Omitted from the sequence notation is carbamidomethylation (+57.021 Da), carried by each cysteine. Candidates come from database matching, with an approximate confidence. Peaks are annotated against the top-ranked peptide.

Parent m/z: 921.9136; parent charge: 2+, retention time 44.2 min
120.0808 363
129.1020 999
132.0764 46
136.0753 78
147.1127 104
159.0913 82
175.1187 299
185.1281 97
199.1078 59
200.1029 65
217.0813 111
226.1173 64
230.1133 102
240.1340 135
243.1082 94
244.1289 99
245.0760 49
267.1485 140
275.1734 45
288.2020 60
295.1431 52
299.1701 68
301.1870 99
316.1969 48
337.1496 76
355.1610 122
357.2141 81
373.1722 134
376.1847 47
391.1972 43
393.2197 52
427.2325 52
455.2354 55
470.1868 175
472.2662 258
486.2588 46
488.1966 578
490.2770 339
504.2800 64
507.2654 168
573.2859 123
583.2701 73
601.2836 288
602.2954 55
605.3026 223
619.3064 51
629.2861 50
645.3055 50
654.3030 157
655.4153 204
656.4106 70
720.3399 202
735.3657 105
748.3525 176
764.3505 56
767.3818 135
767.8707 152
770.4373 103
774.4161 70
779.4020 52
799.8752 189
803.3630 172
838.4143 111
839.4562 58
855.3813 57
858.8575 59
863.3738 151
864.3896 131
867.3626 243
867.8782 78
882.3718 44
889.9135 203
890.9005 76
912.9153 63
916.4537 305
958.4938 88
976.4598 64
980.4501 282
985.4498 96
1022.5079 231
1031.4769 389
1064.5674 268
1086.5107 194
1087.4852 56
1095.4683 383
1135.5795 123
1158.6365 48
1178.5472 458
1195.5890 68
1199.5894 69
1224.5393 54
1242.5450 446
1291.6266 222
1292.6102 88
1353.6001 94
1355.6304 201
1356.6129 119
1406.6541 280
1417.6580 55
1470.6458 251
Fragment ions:
175.1187	y1 +R
288.2020	y2 +L
490.2770	y3 +W(+15.99)
605.3026	y4 +D
720.3399	y5 +D
867.3626	y6 +M(+15.99)
980.4501	y7 +I
1095.4683	y8 +D
1242.5450	y9 +F
1355.6304	y10 +L
1470.6458	y11 +D
799.8752	y12²⁺ +K
864.3896	y13²⁺ +E
245.0760	b2 +DE
373.1722	b3 +K
488.1966	b4 +D
601.2836	b5 +L
748.3525	b6 +F
863.3738	b7 +D
976.4598	b8 +I
472.2662	y3-H2O
803.3630	y6-CH4SO
916.4537	y7-CH4SO
1031.4769	y8-CH4SO
1178.5472	y9-CH4SO
1224.5393	y9-H2O
1291.6266	y10-CH4SO
1406.6541	y11-CH4SO
855.3813	y13-H2O²⁺
355.1610	b3-H2O
470.1868	b4-H2O
583.2701	b5-H2O
217.0813	a2
573.2859	a5
889.9135	precursor-CH4SO²⁺
912.9153	precursor-H2O²⁺
357.2141	int(KDL)
376.1847	int(DLF)
504.2800	int(KDLF)
120.0808	imm(F)
159.0913	imm(W)
ID: DEKDLFDIM(+15.99)DDW(+15.99)LR
Probability: 90%
Molecular formula: C80H119N19O29S | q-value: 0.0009 | Protein: Photosystem II D2 protein (psbD, P56761) | Location: 11-24

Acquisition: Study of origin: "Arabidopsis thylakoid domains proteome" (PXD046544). Species of origin: Arabidopsis thaliana. Sample details: strain: Col-0; genotype: wild type; material: thylakoid grana fraction. Digestion was done with trypsin. Note that the data were acquired on Q Exactive with HCD fragmentation.